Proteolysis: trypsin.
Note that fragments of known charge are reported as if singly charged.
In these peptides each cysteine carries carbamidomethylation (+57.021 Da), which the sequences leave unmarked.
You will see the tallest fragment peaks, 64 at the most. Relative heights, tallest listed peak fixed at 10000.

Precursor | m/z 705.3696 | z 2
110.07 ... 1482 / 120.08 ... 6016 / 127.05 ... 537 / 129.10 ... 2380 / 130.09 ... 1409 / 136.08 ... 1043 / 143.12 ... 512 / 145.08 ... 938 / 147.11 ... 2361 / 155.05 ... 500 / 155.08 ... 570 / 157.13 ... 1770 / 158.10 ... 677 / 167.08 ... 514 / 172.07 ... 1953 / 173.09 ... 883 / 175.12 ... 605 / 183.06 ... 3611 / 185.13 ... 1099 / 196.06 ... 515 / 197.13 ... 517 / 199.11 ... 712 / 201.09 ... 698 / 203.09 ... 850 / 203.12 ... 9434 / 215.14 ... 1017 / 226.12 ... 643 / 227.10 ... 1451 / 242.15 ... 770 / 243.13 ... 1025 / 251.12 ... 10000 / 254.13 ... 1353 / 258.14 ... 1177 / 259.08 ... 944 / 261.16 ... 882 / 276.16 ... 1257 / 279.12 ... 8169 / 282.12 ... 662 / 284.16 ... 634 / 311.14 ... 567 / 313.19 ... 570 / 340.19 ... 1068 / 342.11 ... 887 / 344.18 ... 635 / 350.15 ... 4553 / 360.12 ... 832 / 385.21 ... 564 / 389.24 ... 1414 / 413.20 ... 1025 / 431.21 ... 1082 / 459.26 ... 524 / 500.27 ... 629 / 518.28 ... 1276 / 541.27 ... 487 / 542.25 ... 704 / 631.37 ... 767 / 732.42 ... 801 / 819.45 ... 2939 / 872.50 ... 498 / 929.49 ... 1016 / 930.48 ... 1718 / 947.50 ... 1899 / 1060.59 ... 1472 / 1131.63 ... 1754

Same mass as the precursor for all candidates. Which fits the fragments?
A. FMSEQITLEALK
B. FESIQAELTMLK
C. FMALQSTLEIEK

C: FMALQSTLEIEK.

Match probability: 99%
Marked peaks:
ion	m/z
Imm-F	120.08
y1-18	129.10
y1-17	130.09
y1	147.11
internal AL-28	157.13
internal AL	185.13
internal TL-18	197.13
internal MA	203.09
internal TL	215.14
internal LQ	242.15
internal LE	243.13
a2	251.12
y2-18	258.14
y2	276.16
b2	279.12
internal ALQ	313.19
internal TLE	344.18
b3	350.15
y3	389.24
internal STLE	431.21
y4-18	500.27
y4	518.28
y5	631.37
y6	732.42
y7	819.45
y8-18	929.49
y8-17	930.48
y8	947.50
y9	1060.59
y10	1131.63